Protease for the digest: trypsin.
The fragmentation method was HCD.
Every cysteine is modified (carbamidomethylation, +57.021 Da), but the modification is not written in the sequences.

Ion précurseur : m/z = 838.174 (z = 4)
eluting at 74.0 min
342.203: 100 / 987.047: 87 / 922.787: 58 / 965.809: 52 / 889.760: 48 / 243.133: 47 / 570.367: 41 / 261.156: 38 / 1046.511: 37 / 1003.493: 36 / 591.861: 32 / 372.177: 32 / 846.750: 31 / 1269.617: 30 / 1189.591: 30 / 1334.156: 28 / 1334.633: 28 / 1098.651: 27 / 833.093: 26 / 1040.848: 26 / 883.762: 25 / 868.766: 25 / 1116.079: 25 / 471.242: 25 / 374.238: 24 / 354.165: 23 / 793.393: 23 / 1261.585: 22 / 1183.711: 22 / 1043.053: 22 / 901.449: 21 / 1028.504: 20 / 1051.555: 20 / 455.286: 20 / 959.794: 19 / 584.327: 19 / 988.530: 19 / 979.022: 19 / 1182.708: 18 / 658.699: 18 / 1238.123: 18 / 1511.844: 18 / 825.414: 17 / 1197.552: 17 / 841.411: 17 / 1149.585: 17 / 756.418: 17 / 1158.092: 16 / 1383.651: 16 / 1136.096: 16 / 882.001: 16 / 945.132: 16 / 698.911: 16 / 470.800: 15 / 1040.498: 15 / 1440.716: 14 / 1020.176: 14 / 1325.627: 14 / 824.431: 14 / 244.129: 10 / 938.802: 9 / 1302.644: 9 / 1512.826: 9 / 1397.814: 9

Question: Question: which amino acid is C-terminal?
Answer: Lysine, symbol K.

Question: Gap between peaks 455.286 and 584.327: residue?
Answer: The gap equals 129.041 and corresponds to glutamate (E), which has a residue mass of 129.043.

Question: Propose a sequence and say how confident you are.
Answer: LVELEVECM(ox)EEPNHLDVDLETRIPVINK
ID confidence: 0.99

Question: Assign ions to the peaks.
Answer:
internal-EL	243.133
y2-NH3	244.129
y2	261.156
b3	342.203
internal-ELE-H2O	354.165
internal-ELE	372.177
y3	374.238
b4	455.286
y8²⁺	470.800
internal-VELE	471.242
y5	570.367
b5	584.327
y10²⁺	591.861
y12²⁺	698.911
y13²⁺	756.418
y20³⁺	793.393
y21³⁺	846.750
b22³⁺	889.760
y23³⁺	922.787
b24³⁺	959.794
y24³⁺	965.809
y17²⁺	987.047
y25³⁺	1003.493
y18-NH3²⁺	1043.053
y26³⁺	1046.511
y18²⁺	1051.555
y19²⁺	1116.079
y10	1182.708
y10+i	1183.711
y20²⁺	1189.591
y21²⁺	1269.617
b22-NH3²⁺	1325.627
y22²⁺	1334.156
y23²⁺	1383.651
y13	1511.844

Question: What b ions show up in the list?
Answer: b3, b4, b5, b22 and b24.